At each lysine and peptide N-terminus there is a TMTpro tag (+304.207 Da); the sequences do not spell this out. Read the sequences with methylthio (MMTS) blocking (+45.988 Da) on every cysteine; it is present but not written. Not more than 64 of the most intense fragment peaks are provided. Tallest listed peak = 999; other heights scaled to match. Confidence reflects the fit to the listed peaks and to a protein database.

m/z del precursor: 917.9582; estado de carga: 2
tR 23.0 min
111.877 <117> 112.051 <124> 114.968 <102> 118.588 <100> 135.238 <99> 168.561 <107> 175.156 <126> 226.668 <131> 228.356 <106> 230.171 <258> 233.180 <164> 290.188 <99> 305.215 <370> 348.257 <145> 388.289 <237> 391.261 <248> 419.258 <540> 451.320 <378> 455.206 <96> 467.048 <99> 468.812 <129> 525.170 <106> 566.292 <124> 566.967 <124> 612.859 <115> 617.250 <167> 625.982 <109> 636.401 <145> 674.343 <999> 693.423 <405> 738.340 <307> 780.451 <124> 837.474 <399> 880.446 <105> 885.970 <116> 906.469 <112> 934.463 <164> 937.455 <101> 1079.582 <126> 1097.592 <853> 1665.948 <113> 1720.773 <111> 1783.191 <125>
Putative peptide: NM[+15.9949]GDPYGSGGQK 99%
Modifications: oxidation on M2
Formula: C65[13C]14H125N17[15N]4O26S
Precursor mass error: -8.6 ppm
Intensity explained: 60%
Bonds covered: 8 of 11
Observed mass: 1833.902 Da
Annotation: [(674.343, "b4-CH4SO"), (1097.592, "y8"), (419.258, "b1"), (693.423, "y4"), (837.474, "y6"), (451.320, "y1"), (305.215, "intact tag"), (738.340, "b4"), (391.261, "a1"), (934.463, "b6-CH4SO"), (636.401, "y3"), (1079.582, "y8-H2O"), (780.451, "y5"), (566.292, "b2"), (885.970, "precursor-CH4SO(2+)")]

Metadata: The sample originates from Homo sapiens. The sample: strain: LNCaP; material: nuclear lysate. Proteolytic enzyme: trypsin. Acquired on Orbitrap Exploris 480 with HCD.